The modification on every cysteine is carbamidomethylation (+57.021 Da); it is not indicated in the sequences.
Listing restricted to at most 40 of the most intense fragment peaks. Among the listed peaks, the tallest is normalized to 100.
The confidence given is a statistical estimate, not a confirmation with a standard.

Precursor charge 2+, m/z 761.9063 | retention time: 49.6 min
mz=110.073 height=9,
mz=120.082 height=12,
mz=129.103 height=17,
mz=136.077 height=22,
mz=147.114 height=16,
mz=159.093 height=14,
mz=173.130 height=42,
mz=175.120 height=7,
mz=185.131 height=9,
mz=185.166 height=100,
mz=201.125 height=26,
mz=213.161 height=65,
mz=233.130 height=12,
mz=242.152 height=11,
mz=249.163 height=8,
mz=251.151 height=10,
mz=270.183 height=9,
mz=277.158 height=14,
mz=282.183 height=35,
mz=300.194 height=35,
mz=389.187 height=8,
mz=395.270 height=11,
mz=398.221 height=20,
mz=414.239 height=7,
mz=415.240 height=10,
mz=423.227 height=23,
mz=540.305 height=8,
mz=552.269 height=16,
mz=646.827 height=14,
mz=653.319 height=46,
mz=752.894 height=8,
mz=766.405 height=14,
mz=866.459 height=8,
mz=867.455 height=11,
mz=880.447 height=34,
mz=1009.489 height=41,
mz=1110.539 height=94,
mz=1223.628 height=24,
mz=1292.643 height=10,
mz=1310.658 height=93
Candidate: VLSLTENITEFEK - almost certain, 99%
Modifications: none
Theoretical neutral mass: 1521.7926 Da
Backbone bonds with an ion: 10 of 12
Protein match: Integrin beta-8 (ITGB8, P26012)
Fragment annotation: immonium F 120.08 | y1-H2O 129.10 | y1 147.11 | int. LS-CO 173.13 | a2 185.17 | int. LS 201.13 | b2 213.16 | b3-H2O 282.18 | b3 300.19 | b4-H2O 395.27 | y3 423.23 | y4 552.27 | y11-H2O++ 646.83 | y5 653.32 | y6 766.41 | y7 880.45 | y8 1009.49 | y9 1110.54 | y10 1223.63 | y11-H2O 1292.64 | y11 1310.66

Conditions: Taxon: Homo sapiens. Spectra were acquired by HCD fragmentation.